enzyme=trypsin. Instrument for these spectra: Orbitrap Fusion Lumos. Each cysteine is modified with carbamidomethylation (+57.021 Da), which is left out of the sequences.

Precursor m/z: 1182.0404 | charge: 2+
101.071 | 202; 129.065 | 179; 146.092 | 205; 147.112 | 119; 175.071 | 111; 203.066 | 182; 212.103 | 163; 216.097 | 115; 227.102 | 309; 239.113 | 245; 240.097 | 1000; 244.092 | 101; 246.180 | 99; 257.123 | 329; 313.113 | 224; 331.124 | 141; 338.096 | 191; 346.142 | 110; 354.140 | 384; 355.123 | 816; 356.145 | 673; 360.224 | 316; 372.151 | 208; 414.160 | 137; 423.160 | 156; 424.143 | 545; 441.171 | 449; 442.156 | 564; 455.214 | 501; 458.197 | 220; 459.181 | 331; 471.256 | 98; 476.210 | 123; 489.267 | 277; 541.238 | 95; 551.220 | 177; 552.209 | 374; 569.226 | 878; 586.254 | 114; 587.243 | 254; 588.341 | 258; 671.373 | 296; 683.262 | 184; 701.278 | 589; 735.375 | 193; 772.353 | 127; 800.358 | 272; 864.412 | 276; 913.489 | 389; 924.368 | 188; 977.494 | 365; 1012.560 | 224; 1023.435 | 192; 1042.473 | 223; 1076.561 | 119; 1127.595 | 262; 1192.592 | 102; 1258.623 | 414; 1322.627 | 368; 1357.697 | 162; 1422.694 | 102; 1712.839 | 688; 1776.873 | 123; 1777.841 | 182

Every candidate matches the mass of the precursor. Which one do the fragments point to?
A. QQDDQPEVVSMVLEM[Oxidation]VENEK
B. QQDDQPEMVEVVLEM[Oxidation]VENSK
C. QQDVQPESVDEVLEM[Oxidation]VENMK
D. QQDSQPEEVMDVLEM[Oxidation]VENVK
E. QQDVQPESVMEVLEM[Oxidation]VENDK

Answer: D (QQDSQPEEVMDVLEM[Oxidation]VENVK). Matched b and y ions stand at 3 for A, 3 for B, 3 for C, 14 for D and 3 for E.

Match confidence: 99%
Fragment matches:
101.071 a1+
147.112 y1+
175.071 DS-CO internal
203.066 DS internal
216.097 SQ internal
227.102 PE internal
239.113 b2-H2O+
240.097 b2-NH3+
244.092 QD internal
246.180 y2+
257.123 b2+
313.113 QDS-H2O internal
331.124 QDS internal
346.142 VMD internal
354.140 b3-H2O+
355.123 b3-NH3+
356.145 PEE internal
360.224 y3+
372.151 b3+
441.171 b4-H2O+
442.156 b4-NH3+
455.214 PEEV internal
459.181 b4+
471.256 y4-H2O+
489.267 y4+
569.226 b5-H2O+
586.254 PEEVM internal
587.243 b5+
588.341 y5+
671.373 y6-CH4SO+
701.278 PEEVMD internal
735.375 y6+
864.412 y7+
924.368 b8-H2O+
977.494 y8+
1012.560 y9-CH4SO+
1023.435 b9-H2O+
1076.561 y9+
1127.595 y10-CH4SO+
1322.627 y11+
1357.697 y12-CH4SO+
1712.839 y15-CH4SO+